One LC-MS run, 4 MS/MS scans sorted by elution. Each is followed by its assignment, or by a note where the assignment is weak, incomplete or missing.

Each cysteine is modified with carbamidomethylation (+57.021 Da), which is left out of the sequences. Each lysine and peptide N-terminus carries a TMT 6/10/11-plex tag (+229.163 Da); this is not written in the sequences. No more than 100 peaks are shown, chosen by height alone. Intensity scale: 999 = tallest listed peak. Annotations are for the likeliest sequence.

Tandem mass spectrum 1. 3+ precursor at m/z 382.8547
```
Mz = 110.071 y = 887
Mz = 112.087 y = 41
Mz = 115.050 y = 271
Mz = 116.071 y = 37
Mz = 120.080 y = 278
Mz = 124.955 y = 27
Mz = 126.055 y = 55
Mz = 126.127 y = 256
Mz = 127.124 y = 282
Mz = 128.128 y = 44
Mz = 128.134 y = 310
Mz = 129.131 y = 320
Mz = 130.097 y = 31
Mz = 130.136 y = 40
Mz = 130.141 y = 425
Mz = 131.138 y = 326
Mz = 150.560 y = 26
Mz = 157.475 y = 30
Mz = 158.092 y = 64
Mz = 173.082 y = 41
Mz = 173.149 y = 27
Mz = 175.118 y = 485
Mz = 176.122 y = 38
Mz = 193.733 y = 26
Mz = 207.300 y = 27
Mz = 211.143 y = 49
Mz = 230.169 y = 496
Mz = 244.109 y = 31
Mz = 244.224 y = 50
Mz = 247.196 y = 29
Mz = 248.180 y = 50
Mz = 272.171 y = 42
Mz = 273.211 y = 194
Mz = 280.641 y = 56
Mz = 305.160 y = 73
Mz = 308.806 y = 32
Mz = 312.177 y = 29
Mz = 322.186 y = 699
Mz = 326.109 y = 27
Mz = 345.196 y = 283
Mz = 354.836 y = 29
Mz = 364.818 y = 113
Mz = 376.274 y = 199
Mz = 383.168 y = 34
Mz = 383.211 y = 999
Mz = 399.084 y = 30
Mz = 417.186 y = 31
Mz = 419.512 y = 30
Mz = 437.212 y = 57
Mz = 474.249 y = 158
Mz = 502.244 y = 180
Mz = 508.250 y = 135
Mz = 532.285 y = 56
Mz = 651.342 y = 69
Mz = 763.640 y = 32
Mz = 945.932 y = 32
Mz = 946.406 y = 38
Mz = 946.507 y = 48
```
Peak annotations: none
Call: not identified
Precursor neutral mass: 1145.542 Da

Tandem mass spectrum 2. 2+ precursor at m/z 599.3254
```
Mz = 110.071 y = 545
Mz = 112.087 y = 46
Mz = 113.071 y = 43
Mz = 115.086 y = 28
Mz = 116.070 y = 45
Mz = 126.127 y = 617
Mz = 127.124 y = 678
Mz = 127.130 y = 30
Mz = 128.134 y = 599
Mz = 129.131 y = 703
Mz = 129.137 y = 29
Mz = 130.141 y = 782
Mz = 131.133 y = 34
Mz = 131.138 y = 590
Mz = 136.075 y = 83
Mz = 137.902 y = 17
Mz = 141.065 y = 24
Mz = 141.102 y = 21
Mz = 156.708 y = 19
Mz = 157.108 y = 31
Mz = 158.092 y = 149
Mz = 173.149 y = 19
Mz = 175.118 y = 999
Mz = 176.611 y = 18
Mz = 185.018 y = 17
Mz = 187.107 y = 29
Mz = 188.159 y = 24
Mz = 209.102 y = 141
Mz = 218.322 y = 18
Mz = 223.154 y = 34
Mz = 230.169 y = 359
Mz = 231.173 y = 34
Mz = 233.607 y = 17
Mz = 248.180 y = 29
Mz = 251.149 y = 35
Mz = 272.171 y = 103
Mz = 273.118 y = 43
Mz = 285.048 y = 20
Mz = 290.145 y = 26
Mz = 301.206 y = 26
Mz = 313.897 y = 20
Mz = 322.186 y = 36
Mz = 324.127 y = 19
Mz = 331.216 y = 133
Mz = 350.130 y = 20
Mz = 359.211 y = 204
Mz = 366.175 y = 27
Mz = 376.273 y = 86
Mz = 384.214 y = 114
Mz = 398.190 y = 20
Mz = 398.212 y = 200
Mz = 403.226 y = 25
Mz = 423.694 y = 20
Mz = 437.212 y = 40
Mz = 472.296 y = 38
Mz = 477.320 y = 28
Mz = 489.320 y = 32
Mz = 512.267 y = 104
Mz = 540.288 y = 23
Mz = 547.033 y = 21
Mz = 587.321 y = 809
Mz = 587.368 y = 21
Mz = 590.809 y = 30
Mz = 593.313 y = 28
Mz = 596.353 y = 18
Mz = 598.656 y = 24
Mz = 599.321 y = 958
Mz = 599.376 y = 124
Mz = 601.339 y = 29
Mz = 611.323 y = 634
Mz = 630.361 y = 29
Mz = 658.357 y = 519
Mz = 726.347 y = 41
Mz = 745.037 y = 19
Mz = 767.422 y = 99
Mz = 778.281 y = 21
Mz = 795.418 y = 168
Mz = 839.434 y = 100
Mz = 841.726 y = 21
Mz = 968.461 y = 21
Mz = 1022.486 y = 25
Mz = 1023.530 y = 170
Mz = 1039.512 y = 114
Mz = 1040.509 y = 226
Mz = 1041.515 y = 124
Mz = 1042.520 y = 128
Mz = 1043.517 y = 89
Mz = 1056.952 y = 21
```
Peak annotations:
175.12  y1+
599.32  parent++
587.32  b3+
130.14  reporter ion
129.13  reporter ion
127.12  reporter ion
611.32  y5+
126.13  reporter ion
128.13  reporter ion
131.14  reporter ion
110.07  imm H
230.17  intact tag
359.21  b1+
398.21  b5++
1023.53  b7+
795.42  b5+
158.09  y1-NH3+
209.10  internal HA
331.22  a1+
512.27  b7++
839.43  y7+
767.42  a5+
112.09  imm R-NH3
273.12  y2-NH3+
726.35  y6+
437.21  internal LDHA
472.30  b2+
322.19  internal HAL
131.13  reporter ion
231.17  intact tag iso1
157.11  y1-H2O+
127.13  reporter ion
590.81  parent-NH3++
129.14  reporter ion
593.31  y5-H2O+
366.18  internal LDH
290.15  y2+
403.23  y3+
324.13  internal DHA
Call: ELDHALDR
Reliability: doubtful, 30%
Alternative assignments: ELDHLADR (doubtful, 20%)
These differ by one swap of neighbours.
Precursor neutral mass: 1196.636 Da

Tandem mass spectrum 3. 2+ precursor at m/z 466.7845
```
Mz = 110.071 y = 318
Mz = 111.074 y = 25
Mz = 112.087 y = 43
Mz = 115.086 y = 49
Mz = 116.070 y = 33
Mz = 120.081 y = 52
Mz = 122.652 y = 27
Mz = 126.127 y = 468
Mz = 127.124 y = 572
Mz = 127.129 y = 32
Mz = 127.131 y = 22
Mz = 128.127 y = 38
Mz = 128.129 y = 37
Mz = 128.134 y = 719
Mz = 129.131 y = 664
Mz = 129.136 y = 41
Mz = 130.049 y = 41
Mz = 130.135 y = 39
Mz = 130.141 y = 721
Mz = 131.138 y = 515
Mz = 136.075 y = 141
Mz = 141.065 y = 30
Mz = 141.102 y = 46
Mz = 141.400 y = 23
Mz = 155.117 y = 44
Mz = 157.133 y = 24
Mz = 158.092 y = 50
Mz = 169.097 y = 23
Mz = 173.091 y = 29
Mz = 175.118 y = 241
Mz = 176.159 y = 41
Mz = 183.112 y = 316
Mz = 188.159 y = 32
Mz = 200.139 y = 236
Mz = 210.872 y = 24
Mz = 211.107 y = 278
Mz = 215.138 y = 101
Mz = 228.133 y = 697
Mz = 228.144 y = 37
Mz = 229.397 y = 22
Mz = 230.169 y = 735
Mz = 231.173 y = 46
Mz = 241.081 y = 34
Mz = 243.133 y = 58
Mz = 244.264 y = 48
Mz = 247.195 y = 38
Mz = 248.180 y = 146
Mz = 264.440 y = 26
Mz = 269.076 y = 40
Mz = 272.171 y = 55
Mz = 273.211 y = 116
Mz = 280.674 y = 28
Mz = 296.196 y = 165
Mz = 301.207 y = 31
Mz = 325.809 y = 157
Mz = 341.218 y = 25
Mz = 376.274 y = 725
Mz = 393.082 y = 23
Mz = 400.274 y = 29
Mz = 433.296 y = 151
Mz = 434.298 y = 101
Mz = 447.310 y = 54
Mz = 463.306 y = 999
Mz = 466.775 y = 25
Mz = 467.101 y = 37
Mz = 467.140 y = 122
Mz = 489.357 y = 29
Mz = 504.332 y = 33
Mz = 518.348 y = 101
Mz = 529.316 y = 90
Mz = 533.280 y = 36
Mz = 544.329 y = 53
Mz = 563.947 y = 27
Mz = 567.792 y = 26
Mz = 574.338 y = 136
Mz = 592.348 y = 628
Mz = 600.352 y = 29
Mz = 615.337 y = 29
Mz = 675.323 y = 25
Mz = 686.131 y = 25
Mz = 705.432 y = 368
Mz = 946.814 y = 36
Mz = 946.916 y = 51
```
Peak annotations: none
Call: not identified
Precursor neutral mass: 931.554 Da

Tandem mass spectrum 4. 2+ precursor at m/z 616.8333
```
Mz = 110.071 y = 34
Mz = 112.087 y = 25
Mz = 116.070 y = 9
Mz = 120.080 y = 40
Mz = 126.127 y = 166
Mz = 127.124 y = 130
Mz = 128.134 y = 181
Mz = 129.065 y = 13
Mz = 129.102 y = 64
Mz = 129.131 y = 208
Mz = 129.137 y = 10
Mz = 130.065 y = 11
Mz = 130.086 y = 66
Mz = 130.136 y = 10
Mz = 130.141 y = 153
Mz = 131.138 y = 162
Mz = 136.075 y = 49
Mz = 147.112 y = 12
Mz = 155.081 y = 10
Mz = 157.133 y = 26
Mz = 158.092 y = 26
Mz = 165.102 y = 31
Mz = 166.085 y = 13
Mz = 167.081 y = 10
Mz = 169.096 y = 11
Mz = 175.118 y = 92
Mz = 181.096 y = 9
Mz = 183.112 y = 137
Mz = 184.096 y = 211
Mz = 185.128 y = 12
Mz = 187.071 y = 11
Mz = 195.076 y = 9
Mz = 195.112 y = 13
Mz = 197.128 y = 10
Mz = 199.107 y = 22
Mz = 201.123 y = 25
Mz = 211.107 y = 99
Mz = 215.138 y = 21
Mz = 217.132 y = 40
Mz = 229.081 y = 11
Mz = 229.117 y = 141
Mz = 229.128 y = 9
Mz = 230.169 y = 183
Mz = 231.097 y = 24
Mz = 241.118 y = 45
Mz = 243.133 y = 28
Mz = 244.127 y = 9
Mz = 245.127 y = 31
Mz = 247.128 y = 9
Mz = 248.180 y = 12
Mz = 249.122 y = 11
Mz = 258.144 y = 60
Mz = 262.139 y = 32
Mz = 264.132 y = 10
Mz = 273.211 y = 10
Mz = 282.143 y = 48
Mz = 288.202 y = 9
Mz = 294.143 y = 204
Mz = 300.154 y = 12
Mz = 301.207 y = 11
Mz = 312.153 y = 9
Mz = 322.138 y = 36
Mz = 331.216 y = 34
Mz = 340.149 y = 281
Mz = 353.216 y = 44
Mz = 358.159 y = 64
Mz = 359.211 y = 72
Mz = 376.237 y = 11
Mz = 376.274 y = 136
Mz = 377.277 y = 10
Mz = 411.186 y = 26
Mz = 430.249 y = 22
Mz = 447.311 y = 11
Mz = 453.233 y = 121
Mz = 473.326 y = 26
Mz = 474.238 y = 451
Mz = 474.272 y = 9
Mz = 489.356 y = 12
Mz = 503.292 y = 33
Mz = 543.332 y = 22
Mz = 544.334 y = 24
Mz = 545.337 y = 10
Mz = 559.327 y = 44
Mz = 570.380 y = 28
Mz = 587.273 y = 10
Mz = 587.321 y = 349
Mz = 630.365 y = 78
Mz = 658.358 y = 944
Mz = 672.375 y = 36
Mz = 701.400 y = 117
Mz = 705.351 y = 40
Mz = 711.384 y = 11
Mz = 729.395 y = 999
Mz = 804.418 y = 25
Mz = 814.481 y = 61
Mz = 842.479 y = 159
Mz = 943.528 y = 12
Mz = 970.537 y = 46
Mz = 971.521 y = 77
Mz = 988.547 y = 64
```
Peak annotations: none
Call: none found
Precursor neutral mass: 1231.652 Da

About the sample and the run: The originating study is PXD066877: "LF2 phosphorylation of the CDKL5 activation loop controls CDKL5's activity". Organism: Chlamydomonas reinhardtii. The study asks how the kinase CDKL5 (LF5) is activated by LF2 and how its loss changes cilia in Chlamydomonas. Purified flagella from wild type and lf5 mutant cells, along with CDKL5 mutant and rescued strains, were compared by TMT-labelled proteomics and phosphoproteomics. Each run holds a TMT mix of several strains. Flagella proteins separated by SDS-PAGE, in-gel trypsin digestion, TMT 6-plex labelling, high-pH reversed-phase fractionation (8 fractions) or Fe-NTA phosphopeptide enrichment; nanoLC C18 on Q Exactive Plus or Orbitrap Fusion. Sample details: method: TMT 6-plex, Q Exactive Plus. For digestion, trypsin was used. The experiment used HCD for fragmentation.